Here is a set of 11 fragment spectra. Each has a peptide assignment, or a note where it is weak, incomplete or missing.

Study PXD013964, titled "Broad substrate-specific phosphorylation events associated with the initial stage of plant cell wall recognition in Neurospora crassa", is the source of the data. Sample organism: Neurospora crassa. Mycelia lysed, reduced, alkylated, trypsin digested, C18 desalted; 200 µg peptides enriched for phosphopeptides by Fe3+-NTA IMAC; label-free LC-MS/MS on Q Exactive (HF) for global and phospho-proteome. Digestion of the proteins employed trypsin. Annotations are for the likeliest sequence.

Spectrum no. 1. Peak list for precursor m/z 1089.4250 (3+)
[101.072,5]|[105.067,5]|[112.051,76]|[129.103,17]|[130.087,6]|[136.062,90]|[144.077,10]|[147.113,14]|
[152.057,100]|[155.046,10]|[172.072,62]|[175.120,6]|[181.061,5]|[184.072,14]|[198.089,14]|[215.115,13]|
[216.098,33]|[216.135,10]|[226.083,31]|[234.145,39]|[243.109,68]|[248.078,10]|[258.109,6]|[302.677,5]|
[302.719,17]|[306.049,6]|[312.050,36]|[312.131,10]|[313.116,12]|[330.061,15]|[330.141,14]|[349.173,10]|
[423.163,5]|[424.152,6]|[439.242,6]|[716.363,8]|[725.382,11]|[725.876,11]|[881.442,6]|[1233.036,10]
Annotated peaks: b3 at 243.109 | b2 at 172.072 | y2 at 234.145 | GAS internal at 216.098 | b3-NH3 at 226.083 | y1-H2O at 129.103 | y1 at 147.113 | b4 at 330.141 | GAS-H2O internal at 198.089 | a3 at 215.115 | b4-NH3 at 313.116 | y3 at 349.173 | a2 at 144.077 | b4-H2O at 312.131 | b2-NH3 at 155.046 | y2-H2O at 216.135 | PNAR internal at 439.242 | y1-NH3 at 130.087 | imm Q at 101.072
Peptide: NGASQEGGEDDDDNNT[Phospho]PNARPVSQS[Phospho]SLDSK as its M+2 isotope - 0.15; alternatively NGASQEGGEDDDDNNT[Phospho]PNARPVSQSS[Phospho]LDSK as its M+2 isotope - 0.10; alternatively NGASQEGGEDDDDNNT[Phospho]PNARPVS[Phospho]QSSLDSK as its M+2 isotope - 0.10; alternatively NGASQEGGEDDDDNNTPNARPVS[Phospho]QS[Phospho]SLDSK as its M+2 isotope - 0.05
The peaks do not settle the modification site.

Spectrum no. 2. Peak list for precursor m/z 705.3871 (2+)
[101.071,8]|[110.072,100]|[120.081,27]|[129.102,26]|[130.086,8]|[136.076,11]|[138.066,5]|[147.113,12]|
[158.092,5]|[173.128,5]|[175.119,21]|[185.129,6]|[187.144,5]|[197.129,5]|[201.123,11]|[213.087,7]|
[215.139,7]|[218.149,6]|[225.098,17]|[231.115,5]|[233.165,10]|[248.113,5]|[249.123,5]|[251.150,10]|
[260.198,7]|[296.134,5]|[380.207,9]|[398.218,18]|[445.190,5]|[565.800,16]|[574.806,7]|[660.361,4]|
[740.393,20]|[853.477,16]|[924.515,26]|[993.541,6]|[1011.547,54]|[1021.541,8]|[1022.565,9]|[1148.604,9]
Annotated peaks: imm H at 110.072 | y9 at 1011.547 | imm F at 120.081 | y8 at 924.515 | y1 at 175.119 | y6 at 740.393 | b3 at 398.218 | HS internal at 225.098 | y10-H2O++ at 565.800 | y7 at 853.477 | IS internal at 201.123 | imm Y at 136.076 | LH internal at 251.150 | a2 at 233.165 | b3-H2O at 380.207 | y10 at 1148.604 | y10++ at 574.806 | TL internal at 215.139 | y9-H2O at 993.541 | AI internal at 185.129 | TL-CO internal at 187.144 | y1-NH3 at 158.092 | TL-H2O internal at 197.129 | IS-CO internal at 173.128 | HSA internal at 296.134
Peptide: FLHSAISTLYTR as its M+1 isotope - 0.99
Source protein: Vacuolar protein sorting-associated protein 35 (NCU06284, Q7SAE6) | Protein positions: 648-659

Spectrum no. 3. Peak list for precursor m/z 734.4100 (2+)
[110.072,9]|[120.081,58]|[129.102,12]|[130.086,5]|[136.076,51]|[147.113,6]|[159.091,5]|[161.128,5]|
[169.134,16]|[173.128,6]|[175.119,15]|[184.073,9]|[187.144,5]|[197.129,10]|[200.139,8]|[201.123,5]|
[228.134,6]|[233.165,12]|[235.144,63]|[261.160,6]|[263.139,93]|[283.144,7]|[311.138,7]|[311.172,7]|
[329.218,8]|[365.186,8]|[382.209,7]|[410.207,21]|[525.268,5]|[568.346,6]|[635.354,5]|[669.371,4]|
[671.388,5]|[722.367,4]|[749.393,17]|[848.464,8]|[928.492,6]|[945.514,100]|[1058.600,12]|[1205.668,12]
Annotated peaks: y8 at 945.514 | b2 at 263.139 | a2 at 235.144 | imm F at 120.081 | imm Y at 136.076 | b3 at 410.207 | y6 at 749.393 | PV-CO internal at 169.134 | y1 at 175.119 | FL-CO internal at 233.165 | y10 at 1205.668 | y9 at 1058.600 | PV internal at 197.129 | y7 at 848.464 | YF-CO internal at 283.144 | PVN internal at 311.172 | YF internal at 311.138 | a3 at 382.209 | y8-NH3 at 928.492 | FL internal at 261.160 | y5 at 635.354 | PVNAE[Methyl] internal at 525.268
Peptide: VYFLPVNAE[Methyl]FVR - 0.85
Source protein: Multifunctional protein pyr-3 (pyr-3, Q7S8A6) | Protein positions: 497-508

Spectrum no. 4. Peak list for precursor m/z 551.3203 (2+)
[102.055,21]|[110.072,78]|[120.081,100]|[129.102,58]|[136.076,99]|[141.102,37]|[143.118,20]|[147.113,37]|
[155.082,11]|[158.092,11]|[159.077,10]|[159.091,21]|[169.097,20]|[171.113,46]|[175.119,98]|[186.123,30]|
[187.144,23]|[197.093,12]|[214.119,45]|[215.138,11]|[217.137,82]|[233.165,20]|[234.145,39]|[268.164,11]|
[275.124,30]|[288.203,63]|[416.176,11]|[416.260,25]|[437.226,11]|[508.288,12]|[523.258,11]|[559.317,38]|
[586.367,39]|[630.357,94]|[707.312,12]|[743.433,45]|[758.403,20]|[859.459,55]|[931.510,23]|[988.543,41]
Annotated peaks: y1 at 175.119 | y6 at 630.357 | b2 at 171.113 | y7 at 743.433 | y10 at 988.543 | y5 at 559.317 | y4 at 416.260 | y9 at 931.510 | a2 at 143.118 | y1-NH3 at 158.092
Peptide: IGSTLAE[Methyl]AAVR - 0.90
Source protein: Chaperone dnaK (NCU00692, Q7SHW2) | Protein positions: 522-532

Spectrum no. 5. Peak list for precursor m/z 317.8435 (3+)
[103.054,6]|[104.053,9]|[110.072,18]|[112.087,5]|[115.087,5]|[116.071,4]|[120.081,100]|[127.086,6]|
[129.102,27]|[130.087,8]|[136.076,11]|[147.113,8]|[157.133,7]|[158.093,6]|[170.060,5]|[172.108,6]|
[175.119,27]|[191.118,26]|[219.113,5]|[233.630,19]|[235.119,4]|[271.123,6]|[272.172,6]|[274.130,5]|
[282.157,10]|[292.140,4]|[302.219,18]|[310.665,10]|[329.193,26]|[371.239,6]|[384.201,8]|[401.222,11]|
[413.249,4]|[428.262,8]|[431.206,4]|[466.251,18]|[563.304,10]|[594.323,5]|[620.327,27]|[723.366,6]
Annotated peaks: imm F at 120.081 | y6 at 620.327 | y1 at 175.119 | y3 at 329.193 | AF-CO internal at 191.118 | y4++ at 233.630 | imm H at 110.072 | y4 at 466.251 | y6++ at 310.665 | y5++ at 282.157 | y5 at 563.304 | y7++ at 384.201 | a2 at 157.133 | y1-NH3 at 158.093 | y2 at 272.172 | AF internal at 219.113 | imm R-NH3 at 112.087 | PH internal at 235.119 | GPH internal at 292.140
Peptide: IAFGPHGPR - 0.99
Source protein: Cytochrome c oxidase subunit 5, mitochondrial (cya-4, P06810) | Protein positions: 82-90

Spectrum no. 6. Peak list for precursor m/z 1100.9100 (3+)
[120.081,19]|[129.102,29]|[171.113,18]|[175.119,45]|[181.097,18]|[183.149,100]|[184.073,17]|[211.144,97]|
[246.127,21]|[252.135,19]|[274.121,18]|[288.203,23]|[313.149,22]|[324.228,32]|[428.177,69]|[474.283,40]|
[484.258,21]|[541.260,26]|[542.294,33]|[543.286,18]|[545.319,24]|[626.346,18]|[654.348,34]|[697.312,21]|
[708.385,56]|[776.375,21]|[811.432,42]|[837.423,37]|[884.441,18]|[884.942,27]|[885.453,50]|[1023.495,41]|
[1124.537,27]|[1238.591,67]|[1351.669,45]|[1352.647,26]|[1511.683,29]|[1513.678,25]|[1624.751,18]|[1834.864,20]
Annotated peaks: PGGTD internal at 428.177 | b13 at 1238.591 | y5 at 708.385 | b14 at 1351.669 | y1 at 175.119 | b8 at 811.432 | y7 at 1023.495 | y3 at 474.283 | y6 at 837.423 | b5 at 542.294 | LIP internal at 324.228 | y8 at 1124.537 | PGGTDL internal at 541.260 | y4 at 545.319 | y2 at 288.203 | PGGT internal at 313.149 | PILC[Carbamidomethyl] internal at 484.258
Peptide: GNKLEPTAPGGTDLIPILC[Carbamidomethyl]LNTWEYAWLR as its M+2 isotope - 0.85
Source protein: Small ribosomal subunit protein mS42 (rsm26, Q7S2H6) | Protein positions: 236-264

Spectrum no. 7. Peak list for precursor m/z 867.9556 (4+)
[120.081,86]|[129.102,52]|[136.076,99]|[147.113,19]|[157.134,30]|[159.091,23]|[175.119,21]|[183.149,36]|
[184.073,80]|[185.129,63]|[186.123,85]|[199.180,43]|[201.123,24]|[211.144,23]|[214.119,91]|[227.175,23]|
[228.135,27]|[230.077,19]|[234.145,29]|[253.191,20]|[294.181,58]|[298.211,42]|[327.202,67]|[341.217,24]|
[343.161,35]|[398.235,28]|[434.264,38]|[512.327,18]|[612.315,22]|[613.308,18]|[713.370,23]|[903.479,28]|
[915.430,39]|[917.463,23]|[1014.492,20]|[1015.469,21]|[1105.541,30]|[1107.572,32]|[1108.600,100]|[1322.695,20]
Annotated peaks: imm Y at 136.076 | imm F at 120.081 | y1-H2O at 129.102 | y4 at 434.264 | y11 at 1105.541 | y2 at 234.145 | y9 at 903.479 | y1 at 147.113
Peptide: AKDAYNQLLEGLFGAPLTILYASDNGNAISLSK as its M+1 isotope - 0.40; alternatively AKDAYN[Deamidated]QLLEGLFGAPLTILYASDNGNAISLSK - 0.15
Deamidation and a 13C precursor both add about 1 Da.

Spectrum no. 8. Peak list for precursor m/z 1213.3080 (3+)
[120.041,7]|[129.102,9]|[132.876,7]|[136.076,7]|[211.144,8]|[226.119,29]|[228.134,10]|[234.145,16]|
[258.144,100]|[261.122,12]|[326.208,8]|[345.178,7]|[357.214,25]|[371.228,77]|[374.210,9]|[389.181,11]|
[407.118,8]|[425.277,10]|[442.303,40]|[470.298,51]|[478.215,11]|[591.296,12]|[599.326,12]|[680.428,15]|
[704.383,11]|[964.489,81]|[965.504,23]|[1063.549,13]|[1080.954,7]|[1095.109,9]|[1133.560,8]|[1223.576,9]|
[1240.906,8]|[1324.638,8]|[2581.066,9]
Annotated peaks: b3 at 258.144 | y8 at 964.489 | b4 at 371.228 | b5 at 470.298 | a5 at 442.303 | PQ internal at 226.119 | y2 at 234.145 | b7 at 680.428 | y9 at 1063.549 | y5 at 591.296 | YP internal at 261.122 | y4 at 478.215 | PQY internal at 389.181 | y6 at 704.383 | y10 at 1223.576 | y1-H2O at 129.102 | PI internal at 211.144 | y11 at 1324.638 | imm Y at 136.076 | y3-H2O at 345.178
Peptide: SGILVPIPQYPLYTASLSILN[Deamidated]ATC[Carbamidomethyl]VPYLLDESK as its M+1 isotope - 0.55; alternatively SGILVPIPQYPLYTASLSILNATC[Carbamidomethyl]VPYLLDESK as its M+2 isotope - 0.25; alternatively SGILVPIPQ[Deamidated]YPLYTASLSILNATC[Carbamidomethyl]VPYLLDESK as its M+1 isotope - 0.10
Deamidation and a 13C precursor both add about 1 Da.
Source protein: Glutamate pyruvate transaminase (ala, Q7RZ96) | Protein positions: 250-282

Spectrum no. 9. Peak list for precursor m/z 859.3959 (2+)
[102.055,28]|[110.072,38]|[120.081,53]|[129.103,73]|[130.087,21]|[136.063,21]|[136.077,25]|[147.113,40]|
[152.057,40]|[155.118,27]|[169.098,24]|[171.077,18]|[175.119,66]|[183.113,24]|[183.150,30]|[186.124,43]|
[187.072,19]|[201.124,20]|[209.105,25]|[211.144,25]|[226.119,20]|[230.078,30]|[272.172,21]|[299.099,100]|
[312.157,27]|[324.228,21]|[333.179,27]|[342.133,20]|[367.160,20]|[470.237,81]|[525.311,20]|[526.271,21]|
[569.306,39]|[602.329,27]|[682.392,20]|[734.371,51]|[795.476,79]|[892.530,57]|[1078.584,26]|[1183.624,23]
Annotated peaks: b3-H3PO4 at 299.099 | y4 at 470.237 | y7 at 795.476 | y1-H2O at 129.103 | y8 at 892.530 | y1 at 147.113 | y5 at 569.306 | imm H at 110.072 | b2 at 230.078 | PI-CO internal at 183.150 | imm E at 102.055 | y3 at 333.179 | y10 at 1078.584 | HA internal at 209.105 | PI internal at 211.144 | PII internal at 324.228 | y1-NH3 at 130.087 | y6 at 682.392 | EG internal at 187.072
Peptide: DNS[Phospho]LEGEPIIVHADK as its M+1 isotope - 0.99
Source protein: Inositol polyphosphate-related phosphatase domain-containing protein (NCU01047, Q1K8B9) | Protein positions: 311-325

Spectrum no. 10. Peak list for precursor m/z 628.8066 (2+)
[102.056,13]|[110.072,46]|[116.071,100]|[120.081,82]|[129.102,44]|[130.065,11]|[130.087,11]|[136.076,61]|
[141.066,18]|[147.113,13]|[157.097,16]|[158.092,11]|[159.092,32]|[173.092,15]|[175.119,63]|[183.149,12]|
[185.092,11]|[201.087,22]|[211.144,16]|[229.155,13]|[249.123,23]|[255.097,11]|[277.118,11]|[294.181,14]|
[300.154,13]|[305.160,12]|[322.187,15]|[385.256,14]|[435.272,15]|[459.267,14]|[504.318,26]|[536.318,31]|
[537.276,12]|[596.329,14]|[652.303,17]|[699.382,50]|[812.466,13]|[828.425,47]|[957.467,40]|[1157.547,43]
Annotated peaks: imm F at 120.081 | y1 at 175.119 | imm Y at 136.076 | y5 at 699.382 | y6 at 828.425 | a2 at 129.102 | y9 at 1157.547 | y7 at 957.467 | y4 at 536.318 | GE[Methyl] internal at 201.087 | b2 at 157.097 | GE[Methyl]-CO internal at 173.092 | y3 at 435.272 | y2 at 322.187 | b3 at 300.154 | imm E at 102.056 | y2-NH3 at 305.160 | y1-NH3 at 158.092
Peptide: VGE[Methyl]EEYTLFR - 0.90
Source protein: Chaperonin (NCU04334, Q7RX42) | Protein positions: 85-94

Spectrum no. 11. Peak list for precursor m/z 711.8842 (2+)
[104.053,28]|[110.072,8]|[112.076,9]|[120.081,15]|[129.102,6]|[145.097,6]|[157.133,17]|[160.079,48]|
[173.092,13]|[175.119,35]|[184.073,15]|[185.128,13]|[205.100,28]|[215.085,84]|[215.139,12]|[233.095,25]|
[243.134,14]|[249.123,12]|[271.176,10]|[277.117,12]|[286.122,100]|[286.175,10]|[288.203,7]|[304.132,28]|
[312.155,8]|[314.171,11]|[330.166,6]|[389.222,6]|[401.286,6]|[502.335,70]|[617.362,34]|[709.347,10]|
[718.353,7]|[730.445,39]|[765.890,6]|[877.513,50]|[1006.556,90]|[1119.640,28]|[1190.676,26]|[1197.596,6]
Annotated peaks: none
Peptide: unknown